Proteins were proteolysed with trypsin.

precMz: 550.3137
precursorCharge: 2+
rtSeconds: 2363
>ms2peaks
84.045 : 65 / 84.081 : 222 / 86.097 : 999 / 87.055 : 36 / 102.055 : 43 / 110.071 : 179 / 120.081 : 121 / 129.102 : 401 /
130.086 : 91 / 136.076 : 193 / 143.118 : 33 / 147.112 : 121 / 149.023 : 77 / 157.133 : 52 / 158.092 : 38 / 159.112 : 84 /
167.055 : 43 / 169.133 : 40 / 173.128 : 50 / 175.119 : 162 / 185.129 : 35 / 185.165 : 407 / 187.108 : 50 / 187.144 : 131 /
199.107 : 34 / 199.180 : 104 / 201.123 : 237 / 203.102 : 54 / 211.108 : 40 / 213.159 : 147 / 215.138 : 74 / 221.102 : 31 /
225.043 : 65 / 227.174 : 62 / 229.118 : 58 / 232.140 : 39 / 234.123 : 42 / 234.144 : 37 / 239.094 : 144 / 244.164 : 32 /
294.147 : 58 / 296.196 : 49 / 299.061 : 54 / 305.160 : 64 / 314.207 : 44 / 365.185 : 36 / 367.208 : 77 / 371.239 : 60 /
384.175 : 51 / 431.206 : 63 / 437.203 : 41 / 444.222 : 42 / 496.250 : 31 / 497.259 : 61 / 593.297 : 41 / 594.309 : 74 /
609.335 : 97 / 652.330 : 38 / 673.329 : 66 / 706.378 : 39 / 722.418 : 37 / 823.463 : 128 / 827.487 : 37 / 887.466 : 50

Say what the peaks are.
147.112 [y1 +K], 294.147 [y2 +M[Oxidation]], 431.206 [y3 +H], 673.329 [y5 +LE], 887.466 [y7 +TL], 213.159 [b2 +LV], 314.207 [b3 +T], 129.102 [y1-H2O], 130.086 [y1-NH3], 367.208 [y3-CH4SO], 496.250 [y4-CH4SO], 609.335 [y5-CH4SO], 722.418 [y6-CH4SO], 823.463 [y7-CH4SO], 296.196 [b3-H2O], 185.165 [a2], 84.045 [E-H2O immonium], 84.081 [K-NH3 immonium], 86.097 [L/I immonium], 102.055 [E immonium], 110.071 [H immonium]

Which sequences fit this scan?
LVTLLEHM[Oxidation]K (confidence 99%)